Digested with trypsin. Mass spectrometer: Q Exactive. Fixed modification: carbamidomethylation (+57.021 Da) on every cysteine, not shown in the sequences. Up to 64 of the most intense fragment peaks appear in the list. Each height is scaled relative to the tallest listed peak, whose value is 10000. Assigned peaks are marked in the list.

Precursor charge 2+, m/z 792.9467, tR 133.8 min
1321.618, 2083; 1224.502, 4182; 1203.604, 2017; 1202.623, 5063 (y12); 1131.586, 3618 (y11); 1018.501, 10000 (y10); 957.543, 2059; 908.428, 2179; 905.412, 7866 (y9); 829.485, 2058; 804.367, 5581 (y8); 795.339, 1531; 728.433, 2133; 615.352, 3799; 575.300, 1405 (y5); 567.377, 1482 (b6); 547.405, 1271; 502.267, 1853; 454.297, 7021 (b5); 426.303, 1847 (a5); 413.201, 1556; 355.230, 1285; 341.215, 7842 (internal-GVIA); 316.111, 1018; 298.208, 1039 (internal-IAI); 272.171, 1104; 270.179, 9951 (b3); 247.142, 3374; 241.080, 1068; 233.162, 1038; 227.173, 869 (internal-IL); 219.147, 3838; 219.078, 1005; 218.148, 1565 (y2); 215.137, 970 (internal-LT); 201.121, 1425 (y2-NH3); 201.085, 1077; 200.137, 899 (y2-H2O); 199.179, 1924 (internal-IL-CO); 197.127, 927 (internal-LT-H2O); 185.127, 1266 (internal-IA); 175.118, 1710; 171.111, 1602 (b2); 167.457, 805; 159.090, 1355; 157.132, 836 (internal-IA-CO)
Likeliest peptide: IGVIAILTGGDEDLAK
Posterior probability: 99%
Calculated monoisotopic mass: 1583.8770 Da
Intensity explained: 62%
Cleavages seen: 9 of 15
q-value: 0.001
Observed mass: 1583.879 Da
Stretches of unproven order: I1-G2, G9-D11, E12-L14, A15-K16